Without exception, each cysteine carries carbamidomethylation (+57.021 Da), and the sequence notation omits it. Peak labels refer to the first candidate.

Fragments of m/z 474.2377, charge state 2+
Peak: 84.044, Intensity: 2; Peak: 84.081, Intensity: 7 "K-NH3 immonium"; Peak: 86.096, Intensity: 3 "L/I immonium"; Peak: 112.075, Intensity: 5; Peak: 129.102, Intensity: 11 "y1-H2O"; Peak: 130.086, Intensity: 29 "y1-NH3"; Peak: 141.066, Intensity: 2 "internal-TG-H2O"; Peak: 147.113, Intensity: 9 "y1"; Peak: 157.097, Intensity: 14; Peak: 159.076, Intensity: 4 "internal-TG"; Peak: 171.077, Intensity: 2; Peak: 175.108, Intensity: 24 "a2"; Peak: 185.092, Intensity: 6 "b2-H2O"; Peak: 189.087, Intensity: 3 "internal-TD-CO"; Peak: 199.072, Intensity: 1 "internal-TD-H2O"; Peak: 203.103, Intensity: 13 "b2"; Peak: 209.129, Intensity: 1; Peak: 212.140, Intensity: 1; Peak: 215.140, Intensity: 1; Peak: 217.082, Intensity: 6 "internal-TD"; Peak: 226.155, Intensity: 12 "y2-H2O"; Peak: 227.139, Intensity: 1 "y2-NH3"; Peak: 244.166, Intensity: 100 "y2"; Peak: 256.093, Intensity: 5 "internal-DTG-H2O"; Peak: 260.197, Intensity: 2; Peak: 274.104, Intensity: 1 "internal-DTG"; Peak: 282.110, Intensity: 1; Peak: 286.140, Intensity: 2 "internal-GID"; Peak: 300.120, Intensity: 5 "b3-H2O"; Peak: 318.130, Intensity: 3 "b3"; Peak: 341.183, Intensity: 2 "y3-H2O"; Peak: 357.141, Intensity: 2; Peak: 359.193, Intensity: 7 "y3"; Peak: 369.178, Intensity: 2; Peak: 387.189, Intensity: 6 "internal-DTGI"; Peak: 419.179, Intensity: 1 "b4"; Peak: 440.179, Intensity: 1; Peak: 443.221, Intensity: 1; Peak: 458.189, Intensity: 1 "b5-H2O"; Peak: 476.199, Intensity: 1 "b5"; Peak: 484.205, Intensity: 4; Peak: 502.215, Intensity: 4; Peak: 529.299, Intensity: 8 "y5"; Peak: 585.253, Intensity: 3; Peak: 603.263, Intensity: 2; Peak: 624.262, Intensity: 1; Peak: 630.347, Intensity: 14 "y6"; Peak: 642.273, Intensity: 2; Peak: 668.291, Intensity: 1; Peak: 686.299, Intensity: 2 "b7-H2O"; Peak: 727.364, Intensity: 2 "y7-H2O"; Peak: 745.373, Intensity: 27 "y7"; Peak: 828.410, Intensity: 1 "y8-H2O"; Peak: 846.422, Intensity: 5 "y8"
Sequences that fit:
1. TTDTGIDPK	99%
Chemical formula: C39H66N10O17; Precursor error: +0.1 ppm; Backbone bonds with an ion: 8 of 8; Protein: Ycf3-interacting protein 1 (KIW84_043333, A0A9D4XDN6); Location: 209-217

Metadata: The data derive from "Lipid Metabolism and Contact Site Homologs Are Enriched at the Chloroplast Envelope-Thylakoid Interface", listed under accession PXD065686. The sample analysed here came from Lathyrus oleraceus. Experimental condition: material: chloroplast membrane fraction; extract: sucrose gradient membrane fraction, in-gel tryptic digest. Proteins were cut into peptides with trypsin. Measurements were performed with Orbitrap Eclipse as the instrument.